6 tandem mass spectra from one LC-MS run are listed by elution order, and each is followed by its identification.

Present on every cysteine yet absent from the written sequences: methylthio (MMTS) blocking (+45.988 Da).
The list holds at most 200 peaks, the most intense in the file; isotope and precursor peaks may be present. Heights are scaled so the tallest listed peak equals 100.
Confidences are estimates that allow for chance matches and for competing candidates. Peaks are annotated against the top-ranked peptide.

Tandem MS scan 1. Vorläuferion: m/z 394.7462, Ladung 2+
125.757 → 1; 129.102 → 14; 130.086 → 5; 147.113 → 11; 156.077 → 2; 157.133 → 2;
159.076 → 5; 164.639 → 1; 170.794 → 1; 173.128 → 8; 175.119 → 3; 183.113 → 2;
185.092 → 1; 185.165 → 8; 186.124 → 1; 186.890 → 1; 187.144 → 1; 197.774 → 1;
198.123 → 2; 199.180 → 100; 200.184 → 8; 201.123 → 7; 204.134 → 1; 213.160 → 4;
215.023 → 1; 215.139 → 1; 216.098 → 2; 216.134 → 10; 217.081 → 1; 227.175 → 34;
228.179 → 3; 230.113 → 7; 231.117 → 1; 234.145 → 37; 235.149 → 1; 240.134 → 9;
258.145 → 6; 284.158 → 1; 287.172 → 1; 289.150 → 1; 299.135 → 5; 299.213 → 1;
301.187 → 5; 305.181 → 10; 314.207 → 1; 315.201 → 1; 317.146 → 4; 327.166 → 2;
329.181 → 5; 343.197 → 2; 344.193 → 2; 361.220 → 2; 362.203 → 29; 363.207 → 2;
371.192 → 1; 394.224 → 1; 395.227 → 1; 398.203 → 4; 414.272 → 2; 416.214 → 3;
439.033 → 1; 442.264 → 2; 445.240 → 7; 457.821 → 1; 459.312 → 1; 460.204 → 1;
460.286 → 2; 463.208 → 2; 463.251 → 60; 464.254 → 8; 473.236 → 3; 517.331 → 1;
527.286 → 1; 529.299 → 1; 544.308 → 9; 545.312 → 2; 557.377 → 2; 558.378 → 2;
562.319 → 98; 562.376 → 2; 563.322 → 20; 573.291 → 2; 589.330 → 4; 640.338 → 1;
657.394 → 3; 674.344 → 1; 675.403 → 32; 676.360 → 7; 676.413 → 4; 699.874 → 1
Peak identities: {"199.180": "a2", "562.319": "y6", "463.251": "y5", "234.145": "y2", "227.175": "b2", "675.403": "y7", "362.203": "y4", "563.322": "y6 M+1", "129.102": "y1-18", "147.113": "y1", "216.134": "y2-18", "305.181": "y3", "544.308": "y6-18", "240.134": "VTG-18 internal", "200.184": "a2 M+1", "185.165": "LV-28 internal", "173.128": "VT-28 internal", "464.254": "y5 M+1", "230.113": "TGA internal", "445.240": "y5-18", "201.123": "VT internal", "258.145": "VTG internal", "130.086": "y1-17", "329.181": "VTGA internal", "159.076": "TG internal", "676.413": "y7 M+1", "317.146": "TGAS internal", "213.160": "LV internal", "228.179": "b2 M+1", "657.394": "y7-18", "344.193": "y4-18", "216.098": "GAS internal", "545.312": "y6-18 M+1", "363.207": "y4 M+1", "183.113": "VT-18 internal", "235.149": "y2 M+1", "231.117": "TGA internal M+1", "287.172": "y3-18", "314.207": "LVT internal"}
ID: LLVTGASK (prob. 99%)

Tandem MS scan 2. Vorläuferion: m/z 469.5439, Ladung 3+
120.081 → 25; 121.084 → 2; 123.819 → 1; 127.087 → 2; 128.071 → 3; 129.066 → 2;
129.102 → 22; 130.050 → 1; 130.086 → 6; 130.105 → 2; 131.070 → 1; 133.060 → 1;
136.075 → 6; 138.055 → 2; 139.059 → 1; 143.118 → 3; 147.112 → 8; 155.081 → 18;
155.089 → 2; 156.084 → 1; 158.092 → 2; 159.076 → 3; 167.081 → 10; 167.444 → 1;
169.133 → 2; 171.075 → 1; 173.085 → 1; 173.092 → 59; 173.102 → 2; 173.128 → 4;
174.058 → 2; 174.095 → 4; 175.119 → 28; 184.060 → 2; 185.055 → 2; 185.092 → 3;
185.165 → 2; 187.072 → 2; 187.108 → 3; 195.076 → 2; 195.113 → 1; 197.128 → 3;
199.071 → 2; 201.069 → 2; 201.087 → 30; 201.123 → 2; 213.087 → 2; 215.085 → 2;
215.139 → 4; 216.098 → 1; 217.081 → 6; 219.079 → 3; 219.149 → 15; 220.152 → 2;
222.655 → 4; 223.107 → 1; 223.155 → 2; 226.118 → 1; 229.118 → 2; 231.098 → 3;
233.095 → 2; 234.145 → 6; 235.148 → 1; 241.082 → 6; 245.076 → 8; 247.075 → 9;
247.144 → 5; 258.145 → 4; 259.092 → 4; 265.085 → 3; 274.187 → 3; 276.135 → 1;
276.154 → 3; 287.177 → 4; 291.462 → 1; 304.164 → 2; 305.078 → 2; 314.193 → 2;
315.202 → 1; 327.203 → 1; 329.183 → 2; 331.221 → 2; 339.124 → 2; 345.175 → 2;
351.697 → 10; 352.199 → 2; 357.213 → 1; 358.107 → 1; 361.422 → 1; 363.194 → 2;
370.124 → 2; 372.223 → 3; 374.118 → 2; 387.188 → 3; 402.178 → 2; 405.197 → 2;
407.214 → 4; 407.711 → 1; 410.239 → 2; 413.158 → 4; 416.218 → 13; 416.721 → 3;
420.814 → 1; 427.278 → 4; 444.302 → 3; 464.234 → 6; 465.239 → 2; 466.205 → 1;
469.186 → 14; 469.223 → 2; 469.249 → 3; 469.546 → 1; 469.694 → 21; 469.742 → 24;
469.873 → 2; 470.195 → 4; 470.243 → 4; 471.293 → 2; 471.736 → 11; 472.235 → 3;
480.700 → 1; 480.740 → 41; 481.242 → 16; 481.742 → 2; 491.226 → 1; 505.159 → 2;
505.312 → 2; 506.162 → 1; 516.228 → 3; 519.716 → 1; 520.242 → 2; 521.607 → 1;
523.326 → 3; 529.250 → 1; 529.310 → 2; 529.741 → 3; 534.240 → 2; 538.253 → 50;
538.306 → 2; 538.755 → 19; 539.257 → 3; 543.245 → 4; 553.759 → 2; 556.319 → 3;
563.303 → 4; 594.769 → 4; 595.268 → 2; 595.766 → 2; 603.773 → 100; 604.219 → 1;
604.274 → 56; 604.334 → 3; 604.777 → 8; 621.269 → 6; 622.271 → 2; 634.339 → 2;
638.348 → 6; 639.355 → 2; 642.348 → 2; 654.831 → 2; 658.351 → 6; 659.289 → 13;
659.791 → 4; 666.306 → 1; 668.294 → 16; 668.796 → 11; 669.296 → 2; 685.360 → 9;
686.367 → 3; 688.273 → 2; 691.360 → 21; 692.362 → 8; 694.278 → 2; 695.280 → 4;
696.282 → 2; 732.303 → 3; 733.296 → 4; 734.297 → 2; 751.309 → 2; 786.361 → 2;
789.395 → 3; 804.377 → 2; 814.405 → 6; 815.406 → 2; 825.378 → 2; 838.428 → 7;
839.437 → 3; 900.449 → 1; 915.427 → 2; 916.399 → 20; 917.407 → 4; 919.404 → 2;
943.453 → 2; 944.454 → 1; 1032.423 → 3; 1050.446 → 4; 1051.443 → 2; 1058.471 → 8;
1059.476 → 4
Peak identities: {"603.773": "y9^2", "173.092": "a2", "604.274": "y9^2 M+1", "538.253": "y8^2", "480.740": "y7^2", "201.087": "b2", "175.119": "y1", "538.755": "y8^2 M+1", "668.294": "y10^2", "481.242": "y7^2 M+1", "416.218": "y6^2", "659.289": "y10-18^2", "668.796": "y10^2 M+1", "471.736": "y7-18^2", "351.697": "y5^2", "247.075": "MD internal", "685.360": "y5-17", "245.076": "DE internal", "1058.471": "y8-17", "604.777": "y9^2 M+2", "814.405": "y6-17", "217.081": "DE-28 internal", "241.082": "EE-18 internal", "659.791": "y10-18^2 M+1", "427.278": "y3-17", "222.655": "y3^2", "1059.476": "y8-17 M+1", "594.769": "y9-18^2", "259.092": "EE internal", "407.214": "y6-18^2", "287.177": "y4^2", "472.235": "y7-18^2 M+1", "416.721": "y6^2 M+1", "686.367": "y5-17 M+1", "556.319": "y4-17", "219.079": "MD-28 internal", "529.741": "y8-17^2", "444.302": "y3", "231.098": "EE-28 internal", "539.257": "y8^2 M+2", "943.453": "y7-17", "815.406": "y6-17 M+1", "331.221": "y2", "158.092": "y1-17", "374.118": "DEE internal", "595.766": "y9-18^2 M+2", "352.199": "y5^2 M+1", "314.193": "y2-17", "595.268": "y9-18^2 M+1", "669.296": "y10^2 M+2", "223.155": "y3^2 M+1", "505.159": "EMDE internal", "481.742": "y7^2 M+2", "469.546": "prec^3", "529.250": "y8-18^2", "944.454": "y7-17 M+1"}
ID: AEMDEEEELRR (prob. 99%)
Likely also present: VFGAVTESK (2+), giving y1 147.112, y2 234.145, b2 247.144, b3 304.164, y4 464.234, y5 563.303, y6 634.339, y7 691.360, y8 838.428

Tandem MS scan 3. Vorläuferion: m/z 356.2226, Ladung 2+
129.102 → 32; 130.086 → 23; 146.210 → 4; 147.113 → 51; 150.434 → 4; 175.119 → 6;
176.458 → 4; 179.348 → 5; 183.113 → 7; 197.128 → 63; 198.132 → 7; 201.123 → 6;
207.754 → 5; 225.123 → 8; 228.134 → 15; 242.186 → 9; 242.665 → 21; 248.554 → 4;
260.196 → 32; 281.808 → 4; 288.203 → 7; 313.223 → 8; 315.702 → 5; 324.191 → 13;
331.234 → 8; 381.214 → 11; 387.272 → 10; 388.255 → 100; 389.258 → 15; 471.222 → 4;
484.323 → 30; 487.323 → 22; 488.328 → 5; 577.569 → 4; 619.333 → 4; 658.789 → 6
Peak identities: {"388.255": "y4", "197.128": "a2", "147.113": "y1", "129.102": "y1-18", "260.196": "y2", "130.086": "y1-17", "487.323": "y5", "389.258": "y4 M+1", "228.134": "VGA internal", "324.191": "b3", "381.214": "b4", "242.186": "y2-18", "331.234": "y3", "313.223": "y3-18", "225.123": "b2", "198.132": "a2 M+1", "488.328": "y5 M+1"}
ID: (pyro)-QLVGALK (prob. 99%)

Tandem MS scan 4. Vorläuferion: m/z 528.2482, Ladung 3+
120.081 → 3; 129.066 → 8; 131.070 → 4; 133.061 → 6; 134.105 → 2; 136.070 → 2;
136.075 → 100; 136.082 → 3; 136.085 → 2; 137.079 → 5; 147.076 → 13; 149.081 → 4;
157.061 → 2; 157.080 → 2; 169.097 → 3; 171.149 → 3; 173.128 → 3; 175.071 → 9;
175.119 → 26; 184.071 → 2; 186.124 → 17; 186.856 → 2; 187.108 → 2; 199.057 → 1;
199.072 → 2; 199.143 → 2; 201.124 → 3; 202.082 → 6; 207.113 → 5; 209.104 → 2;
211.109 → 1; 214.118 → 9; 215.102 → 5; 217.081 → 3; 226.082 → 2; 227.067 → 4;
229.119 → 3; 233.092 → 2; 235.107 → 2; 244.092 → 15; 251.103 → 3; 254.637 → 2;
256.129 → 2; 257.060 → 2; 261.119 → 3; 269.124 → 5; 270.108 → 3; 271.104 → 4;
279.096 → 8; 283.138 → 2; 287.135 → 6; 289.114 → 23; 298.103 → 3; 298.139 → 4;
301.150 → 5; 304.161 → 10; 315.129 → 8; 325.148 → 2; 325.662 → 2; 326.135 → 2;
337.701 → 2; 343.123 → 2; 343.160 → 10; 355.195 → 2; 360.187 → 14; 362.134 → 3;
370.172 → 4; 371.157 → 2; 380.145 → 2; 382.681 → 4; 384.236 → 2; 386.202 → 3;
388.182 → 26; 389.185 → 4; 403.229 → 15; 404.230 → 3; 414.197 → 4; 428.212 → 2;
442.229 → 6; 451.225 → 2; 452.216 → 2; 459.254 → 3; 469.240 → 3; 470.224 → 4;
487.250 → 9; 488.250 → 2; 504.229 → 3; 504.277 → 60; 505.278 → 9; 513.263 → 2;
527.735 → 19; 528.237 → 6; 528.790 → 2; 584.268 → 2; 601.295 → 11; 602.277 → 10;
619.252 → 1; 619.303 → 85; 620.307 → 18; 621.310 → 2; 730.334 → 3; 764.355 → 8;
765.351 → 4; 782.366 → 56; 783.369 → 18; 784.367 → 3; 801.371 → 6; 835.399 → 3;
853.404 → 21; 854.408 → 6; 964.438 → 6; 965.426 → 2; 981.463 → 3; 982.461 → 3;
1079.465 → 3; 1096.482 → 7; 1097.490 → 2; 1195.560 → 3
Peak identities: {"136.075": "imm(Y)", "619.303": "y5", "504.277": "y4", "782.366": "y6", "175.119": "y1", "388.182": "b4", "289.114": "b3", "853.404": "y7", "783.369": "y6 M+1", "620.307": "y5 M+1", "186.124": "NV-28 internal", "403.229": "y3", "244.092": "DQ internal", "360.187": "a4", "147.076": "a2", "601.295": "y5-18", "343.160": "VDQ internal", "304.161": "y2", "602.277": "b6", "505.278": "y4 M+1", "487.250": "b5", "175.071": "b2", "214.118": "NV internal", "315.129": "DQA internal", "279.096": "YD internal", "764.355": "y6-18", "1096.482": "y9", "442.229": "VVDQ internal", "287.135": "y2-17", "854.408": "y7 M+1", "801.371": "b8", "202.082": "SN internal", "964.438": "b9", "207.113": "AY-28 internal", "215.102": "VD internal", "137.079": "imm(Y) M+1", "301.150": "y5-18^2", "370.172": "b4-18", "389.185": "b4 M+1", "765.351": "y6-18 M+1", "271.104": "b3-18", "414.197": "VDQA internal", "470.224": "b5-17", "382.681": "y6-18^2", "730.334": "b7", "1195.560": "y10", "981.463": "y8", "201.124": "TV internal", "229.119": "VE internal", "835.399": "y7-18", "404.230": "y3 M+1", "982.461": "y8 M+1", "251.103": "YD-28 internal", "386.202": "y3-17", "217.081": "DT internal", "784.367": "y6 M+2", "362.134": "YDT-18 internal", "171.149": "VV-28 internal", "261.119": "a3", "469.240": "b5-18", "173.128": "TV-28 internal", "459.254": "a5", "1079.465": "b10", "488.250": "b5 M+1", "380.145": "YDT internal", "157.061": "b2-18", "184.071": "SN-18 internal", "235.107": "AY internal", "621.310": "y5 M+2", "371.157": "b4-17", "199.143": "VV internal", "199.072": "DT-18 internal", "1097.490": "y9 M+1", "428.212": "NVVD internal", "584.268": "b6-18", "187.108": "VD-28 internal", "211.109": "VE-18 internal"}
ID: SSNVVDQAYDTVER (prob. 99%)

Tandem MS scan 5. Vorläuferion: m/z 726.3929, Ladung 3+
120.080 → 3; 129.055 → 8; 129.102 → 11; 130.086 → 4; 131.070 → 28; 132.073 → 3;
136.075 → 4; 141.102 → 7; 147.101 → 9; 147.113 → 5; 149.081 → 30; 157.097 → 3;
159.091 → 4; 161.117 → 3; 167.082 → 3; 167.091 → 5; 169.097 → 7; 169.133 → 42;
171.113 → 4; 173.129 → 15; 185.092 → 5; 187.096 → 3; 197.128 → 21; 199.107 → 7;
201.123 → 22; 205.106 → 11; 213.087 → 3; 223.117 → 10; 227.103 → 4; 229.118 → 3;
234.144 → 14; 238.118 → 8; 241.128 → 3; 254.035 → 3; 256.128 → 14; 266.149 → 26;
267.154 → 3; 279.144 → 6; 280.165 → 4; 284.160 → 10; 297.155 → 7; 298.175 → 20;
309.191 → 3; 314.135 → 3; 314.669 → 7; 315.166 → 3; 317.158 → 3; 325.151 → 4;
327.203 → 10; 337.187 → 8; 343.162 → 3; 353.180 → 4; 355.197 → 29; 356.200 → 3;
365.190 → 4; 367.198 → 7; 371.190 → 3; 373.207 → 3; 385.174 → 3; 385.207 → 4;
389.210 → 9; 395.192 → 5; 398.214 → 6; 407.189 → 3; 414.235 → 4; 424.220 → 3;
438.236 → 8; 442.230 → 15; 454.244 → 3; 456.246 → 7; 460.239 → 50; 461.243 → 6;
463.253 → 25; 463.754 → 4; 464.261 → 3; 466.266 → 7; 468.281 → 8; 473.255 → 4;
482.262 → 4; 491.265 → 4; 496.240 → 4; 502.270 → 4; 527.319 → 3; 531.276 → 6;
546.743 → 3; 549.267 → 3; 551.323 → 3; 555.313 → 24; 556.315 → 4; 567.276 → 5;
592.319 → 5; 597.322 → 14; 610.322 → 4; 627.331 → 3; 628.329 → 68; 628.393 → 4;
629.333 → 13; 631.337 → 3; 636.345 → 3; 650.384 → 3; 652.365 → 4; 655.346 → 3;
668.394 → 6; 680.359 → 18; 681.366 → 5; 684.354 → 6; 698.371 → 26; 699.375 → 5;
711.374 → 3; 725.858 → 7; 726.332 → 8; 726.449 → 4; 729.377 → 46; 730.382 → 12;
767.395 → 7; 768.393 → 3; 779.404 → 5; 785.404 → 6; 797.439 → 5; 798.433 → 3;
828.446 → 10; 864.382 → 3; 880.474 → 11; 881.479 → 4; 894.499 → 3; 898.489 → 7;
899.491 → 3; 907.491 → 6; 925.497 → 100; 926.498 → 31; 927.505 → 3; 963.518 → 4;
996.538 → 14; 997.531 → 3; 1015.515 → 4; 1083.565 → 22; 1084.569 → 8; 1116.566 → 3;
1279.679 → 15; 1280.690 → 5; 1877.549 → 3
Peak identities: {"925.497": "y9", "628.329": "y6", "460.239": "y4", "729.377": "y7", "169.133": "PV-28 internal", "926.498": "y9 M+1", "355.197": "PSAV internal", "266.149": "PAP internal", "463.253": "y9^2", "555.313": "b6", "201.123": "b2", "1083.565": "y11", "197.128": "PV internal", "298.175": "b3", "442.230": "y4-18", "1279.679": "y13", "173.129": "a2", "234.144": "y2", "597.322": "PSAVIE internal", "996.538": "y10", "256.128": "PSA internal", "629.333": "y6 M+1", "730.382": "y7 M+1", "129.102": "y1-18", "880.474": "b9-18", "284.160": "PVS internal", "828.446": "y8", "468.281": "PSAVI internal", "1084.569": "y11 M+1", "238.118": "PSA-18 internal", "438.236": "b5-18", "169.097": "AP internal", "314.669": "y6^2", "466.266": "PVTPA internal", "456.246": "b5", "199.107": "TP internal", "898.489": "b9", "367.198": "b4-18", "141.102": "AP-28 internal", "461.243": "y4 M+1", "668.394": "b7", "531.276": "y5", "907.491": "y9-18", "147.113": "y1", "185.092": "SP internal", "797.439": "b8", "1280.690": "y13 M+1", "395.192": "PAPE internal", "280.165": "b3-18", "130.086": "y1-17", "556.315": "b6 M+1", "463.754": "y9^2 M+1", "365.190": "y7^2", "227.103": "PE internal", "385.207": "b4", "881.479": "b9-18 M+1", "171.113": "AV internal", "610.322": "y6-18", "527.319": "a6", "454.244": "y9-18^2", "167.082": "SP-18 internal", "927.505": "y9 M+2", "356.200": "PSAV internal M+1", "899.491": "b9 M+1", "267.154": "PAP internal M+1", "157.097": "SP-28 internal", "314.135": "PES internal", "343.162": "SPSA internal", "650.384": "b7-18", "631.337": "y13-18^2", "385.174": "APES internal"}
ID: ISPSAVIETPVSAPVTPAPESK (prob. 99%)

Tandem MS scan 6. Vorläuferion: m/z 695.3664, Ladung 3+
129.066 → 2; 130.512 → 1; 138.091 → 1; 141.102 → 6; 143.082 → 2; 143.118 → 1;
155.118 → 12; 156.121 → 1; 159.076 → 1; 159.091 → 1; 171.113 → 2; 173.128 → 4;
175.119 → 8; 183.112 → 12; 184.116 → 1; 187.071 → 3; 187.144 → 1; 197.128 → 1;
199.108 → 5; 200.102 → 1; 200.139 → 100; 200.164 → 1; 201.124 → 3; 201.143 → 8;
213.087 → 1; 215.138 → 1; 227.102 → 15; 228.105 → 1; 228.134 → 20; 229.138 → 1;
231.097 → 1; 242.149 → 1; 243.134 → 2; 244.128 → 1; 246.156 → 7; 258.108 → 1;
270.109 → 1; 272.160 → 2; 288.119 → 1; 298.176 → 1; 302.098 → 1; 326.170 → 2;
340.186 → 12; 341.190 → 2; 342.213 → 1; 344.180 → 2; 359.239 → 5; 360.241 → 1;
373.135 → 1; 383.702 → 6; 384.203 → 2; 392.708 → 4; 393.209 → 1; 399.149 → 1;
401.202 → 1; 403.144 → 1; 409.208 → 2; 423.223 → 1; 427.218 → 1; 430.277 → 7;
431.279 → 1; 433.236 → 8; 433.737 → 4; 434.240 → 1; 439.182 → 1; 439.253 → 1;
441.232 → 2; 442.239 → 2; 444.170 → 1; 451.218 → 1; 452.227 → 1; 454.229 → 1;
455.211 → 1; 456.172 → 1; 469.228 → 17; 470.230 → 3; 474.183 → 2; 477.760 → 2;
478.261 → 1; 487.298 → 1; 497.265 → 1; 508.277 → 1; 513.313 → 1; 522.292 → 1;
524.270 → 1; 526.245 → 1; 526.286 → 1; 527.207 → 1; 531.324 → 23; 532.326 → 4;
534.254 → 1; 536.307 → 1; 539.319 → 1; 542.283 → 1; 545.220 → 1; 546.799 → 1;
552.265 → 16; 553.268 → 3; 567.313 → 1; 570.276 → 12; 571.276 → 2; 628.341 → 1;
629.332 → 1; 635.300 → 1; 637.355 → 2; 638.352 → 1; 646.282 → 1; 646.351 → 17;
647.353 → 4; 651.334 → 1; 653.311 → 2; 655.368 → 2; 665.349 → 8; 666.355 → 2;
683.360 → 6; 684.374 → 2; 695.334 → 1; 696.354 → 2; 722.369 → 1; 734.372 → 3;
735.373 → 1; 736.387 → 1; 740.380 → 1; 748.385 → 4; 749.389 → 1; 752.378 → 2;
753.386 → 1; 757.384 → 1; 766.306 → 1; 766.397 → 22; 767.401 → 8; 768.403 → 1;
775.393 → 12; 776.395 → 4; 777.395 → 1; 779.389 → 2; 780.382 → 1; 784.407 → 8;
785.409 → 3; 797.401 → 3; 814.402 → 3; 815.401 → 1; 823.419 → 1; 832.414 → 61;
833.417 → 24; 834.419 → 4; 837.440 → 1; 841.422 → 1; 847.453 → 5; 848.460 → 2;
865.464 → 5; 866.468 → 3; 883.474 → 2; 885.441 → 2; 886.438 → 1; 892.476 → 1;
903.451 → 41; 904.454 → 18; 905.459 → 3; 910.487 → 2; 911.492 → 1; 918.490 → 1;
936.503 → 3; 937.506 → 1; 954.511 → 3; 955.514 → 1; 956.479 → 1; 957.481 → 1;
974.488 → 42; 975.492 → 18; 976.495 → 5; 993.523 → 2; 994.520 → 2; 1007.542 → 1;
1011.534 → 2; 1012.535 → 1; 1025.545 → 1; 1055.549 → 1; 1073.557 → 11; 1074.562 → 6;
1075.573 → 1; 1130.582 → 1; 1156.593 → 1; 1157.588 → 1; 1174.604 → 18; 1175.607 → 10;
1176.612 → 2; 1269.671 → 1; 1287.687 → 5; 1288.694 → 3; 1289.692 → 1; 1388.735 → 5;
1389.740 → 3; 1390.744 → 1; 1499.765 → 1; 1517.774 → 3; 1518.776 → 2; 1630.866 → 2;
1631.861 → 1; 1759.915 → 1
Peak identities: {"200.139": "a2", "832.414": "y8", "974.488": "y10", "903.451": "y9", "833.417": "y8 M+1", "531.324": "y5", "228.134": "b2", "1174.604": "y12", "904.454": "y9 M+1", "975.492": "y10 M+1", "469.228": "PELE internal", "646.351": "y6", "227.102": "PE internal", "340.186": "IPE internal", "775.393": "y7", "570.276": "PELET internal", "183.112": "TV-18 internal", "1073.557": "y11", "1175.607": "y12 M+1", "201.143": "a2 M+1", "175.119": "y1", "430.277": "y4", "246.156": "y2", "683.360": "PELETI internal", "1074.562": "y11 M+1", "359.239": "y3", "199.108": "PE-28 internal", "1388.735": "y14", "976.495": "y10 M+2", "1287.687": "y13", "647.353": "y6 M+1", "532.326": "y5 M+1", "834.419": "y8 M+2", "173.128": "TV-28 internal", "776.395": "y7 M+1", "470.230": "PELE internal M+1", "1389.740": "y14 M+1", "814.402": "y8-18", "201.124": "TV internal", "187.071": "GE internal", "905.459": "y9 M+2", "1288.694": "y13 M+1", "797.401": "b7", "1517.774": "y15", "171.113": "VA internal", "326.170": "LET-18 internal", "1176.612": "y12 M+2", "993.523": "b9-18", "571.276": "PELET internal M+1", "143.082": "AA internal", "344.180": "LET internal", "341.190": "IPE internal M+1", "272.160": "TVA internal", "910.487": "b8", "885.441": "y9-18", "779.389": "b7-18", "994.520": "b9-18 M+1", "1518.776": "y15 M+1", "1011.534": "b9", "1630.866": "y16", "129.066": "AG internal", "243.134": "EL internal", "956.479": "y10-18", "229.138": "b2 M+1", "815.401": "y8-18 M+1", "1631.861": "y16 M+1", "187.144": "TI-28 internal", "567.313": "b5", "197.128": "TI-18 internal", "215.138": "TI internal", "143.118": "VA-28 internal", "892.476": "b8-18", "302.098": "GED internal", "228.105": "PE internal M+1", "373.135": "AGED internal", "886.438": "y9-18 M+1", "780.382": "b7-17", "1156.593": "y12-18", "258.108": "AGE internal", "757.384": "y7-18", "628.341": "y6-18", "159.076": "GE-28 internal", "454.229": "b4", "200.102": "AAG internal", "184.116": "TV-18 internal M+1", "957.481": "y10-18 M+1", "1012.535": "b9 M+1", "1289.692": "y13 M+2", "1075.573": "y11 M+2", "242.149": "VAA internal", "213.087": "ET-18 internal", "431.279": "y4 M+1", "513.313": "y5-18", "360.241": "y3 M+1", "1499.765": "y15-18", "911.492": "b8 M+1", "403.144": "GEDT internal", "401.202": "DTAI internal", "1759.915": "y17", "288.119": "DTA internal", "270.109": "DTA-18 internal", "539.319": "a5", "1055.549": "y11-18", "1269.671": "y13-18", "777.395": "y7 M+2", "1390.744": "y14 M+2", "1157.588": "y12-18 M+1", "342.213": "y3-17", "231.097": "ET internal"}
ID: NIPELETITVAAGEDTAIAR (prob. 99%)

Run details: Derived from Marchantia polymorpha. The protease here was trypsin. MS2 spectra: HCD, acquired on Orbitrap Exploris 480.